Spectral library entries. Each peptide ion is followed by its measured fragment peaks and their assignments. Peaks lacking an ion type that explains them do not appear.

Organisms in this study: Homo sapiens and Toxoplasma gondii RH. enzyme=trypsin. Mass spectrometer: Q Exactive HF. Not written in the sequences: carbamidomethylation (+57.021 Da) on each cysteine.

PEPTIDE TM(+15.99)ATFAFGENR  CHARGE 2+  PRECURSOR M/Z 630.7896
175.119 / 306 "y1"
249.091 / 594 "b2"
289.164 / 290 "y2"
320.128 / 253 "b3"
403.164 / 295 "b4-H2O"
475.228 / 626 "y4"
622.295 / 1659 "y5"
693.333 / 3027 "y6"
840.403 / 4951 "y7"
941.452 / 5253 "y8"
994.477 / 1211 "y9-H2O"
1012.484 / 9999 "y9"
Posterior probability: 0.99

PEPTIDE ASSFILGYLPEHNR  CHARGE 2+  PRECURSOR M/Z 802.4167
120.081 / 190 "immonium F"
175.120 / 297 "y1"
228.098 / 196 "b3-H2O"
365.183 / 256 "a4"
375.167 / 516 "b4-H2O"
393.179 / 208 "b4"
426.225 / 443 "y3"
435.226 / 102 "internal SSFI"
488.253 / 134 "b5-H2O"
506.263 / 140 "b5"
635.290 / 683 "y5-NH3"
652.318 / 2826 "y5"
765.401 / 1596 "y6"
928.470 / 1890 "y7"
968.470 / 582 "y8-NH3"
985.488 / 9999 "y8"
1081.554 / 688 "y9-NH3"
1098.573 / 9170 "y9"
1211.657 / 2205 "y10"
Posterior probability: 0.99

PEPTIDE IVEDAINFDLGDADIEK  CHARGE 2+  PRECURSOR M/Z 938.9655
185.165 / 688 "a2"
213.160 / 499 "b2"
258.145 / 245 "y2-H2O"
276.157 / 284 "y2"
300.155 / 406 "internal DAI"
316.115 / 649 "internal EDA"
344.147 / 611 "internal VED"
359.118 / 249 "internal GDAD"
377.146 / 226 "internal NFD"
389.241 / 552 "y3"
415.184 / 1078 "internal VEDA"
429.198 / 949 "internal EDAI"
457.232 / 604 "b4"
490.231 / 270 "internal INFD"
500.273 / 717 "a5"
504.267 / 908 "y4"
528.267 / 1324 "b5"
557.298 / 199 "y5-H2O"
575.306 / 2197 "y5"
672.313 / 453 "y6-H2O"
690.335 / 1164 "y6"
729.347 / 298 "y7-H2O"
747.354 / 3469 "y7"
860.437 / 4316 "y8"
957.458 / 586 "y9-H2O"
975.464 / 4389 "y9"
1122.534 / 4980 "y10"
1219.551 / 1795 "y11-NH3"
1236.580 / 9999 "y11"
1349.667 / 2971 "y12"
1420.689 / 1451 "y13"
1535.722 / 1548 "y14"
Posterior probability: 0.99

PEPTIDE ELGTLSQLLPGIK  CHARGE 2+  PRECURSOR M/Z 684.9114
129.103 / 482 "y1-H2O"
147.113 / 591 "y1"
215.139 / 1682 "a2"
225.124 / 921 "b2-H2O"
243.133 / 587 "b2"
268.166 / 622 "internal LPG"
317.219 / 414 "y3"
329.183 / 1028 "internal LSQ"
383.192 / 1415 "b4-H2O"
414.272 / 9999 "y4"
442.268 / 445 "internal LSQL"
496.274 / 558 "b5-H2O"
527.357 / 1601 "y5"
555.339 / 467 "y11-NH3++"
640.437 / 980 "y6"
751.475 / 1148 "y7-NH3"
855.534 / 7709 "y8"
968.614 / 2754 "y9"
Posterior probability: 0.99